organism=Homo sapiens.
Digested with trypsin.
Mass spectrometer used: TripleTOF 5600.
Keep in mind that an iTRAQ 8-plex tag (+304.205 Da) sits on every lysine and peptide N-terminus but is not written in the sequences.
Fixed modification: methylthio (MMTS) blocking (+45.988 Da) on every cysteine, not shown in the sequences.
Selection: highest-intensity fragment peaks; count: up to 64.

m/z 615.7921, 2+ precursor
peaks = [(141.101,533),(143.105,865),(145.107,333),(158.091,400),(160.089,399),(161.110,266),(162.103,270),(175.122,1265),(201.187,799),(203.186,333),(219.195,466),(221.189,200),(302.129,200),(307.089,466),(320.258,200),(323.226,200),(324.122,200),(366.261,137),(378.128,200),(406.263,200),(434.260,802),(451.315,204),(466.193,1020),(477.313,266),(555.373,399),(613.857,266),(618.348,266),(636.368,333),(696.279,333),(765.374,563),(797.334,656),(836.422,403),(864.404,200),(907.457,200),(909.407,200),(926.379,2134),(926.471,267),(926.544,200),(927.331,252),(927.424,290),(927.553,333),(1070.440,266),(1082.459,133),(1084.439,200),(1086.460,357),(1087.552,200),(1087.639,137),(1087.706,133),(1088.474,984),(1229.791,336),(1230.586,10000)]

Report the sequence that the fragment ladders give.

For precursor m/z 615.7921 and charge 2+: neutral mass 1229.570 Da.

Reading from the C-terminal end, the y series starts at water plus a proton (19.018):
y1 175.122: +156.104 = R
y2 324.122: +149.000 = C(+45.99)
y4 466.193: +142.071 = tentatively A + A
y6 696.279: +230.086 = a gap that may be E + T (this step gives no order)
y7 797.334: +101.055 = T
From the end of the y ladder to the whole peptide (MH+): 433.24 = E with the terminal +304.21

From a start of one proton (1.007), the b ions read from the N-terminal end:
b1 434.260: +433.253 = E with the terminal +304.21
b3 636.368: +202.108 = tentatively T + T

Across the two ladders, b 636.368 to the complement of y 696.279: 101.06 = T
Across the two ladders, b 636.368 to the complement of y 466.193: 129.02 = E

These steps get as far as ETTE<gap 142.071>CR, leaving the gaps open.

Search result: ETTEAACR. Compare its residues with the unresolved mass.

Gap 142.071 -> AA (142.074)
The peptide's calculated mass is 1229.569 Da.

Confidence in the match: very high, 99%
Assignments: 1230.586 = precursor, 175.122 = y1, 466.193 = y4, 434.260 = b1, 797.334 = y7, 307.089 = y2-NH3, 836.422 = b5, 158.091 = y1-NH3, 636.368 = b3, 696.279 = y6, 618.348 = b3-H2O, 324.122 = y2, 378.128 = y3-NH3, 406.263 = a1, 907.457 = b6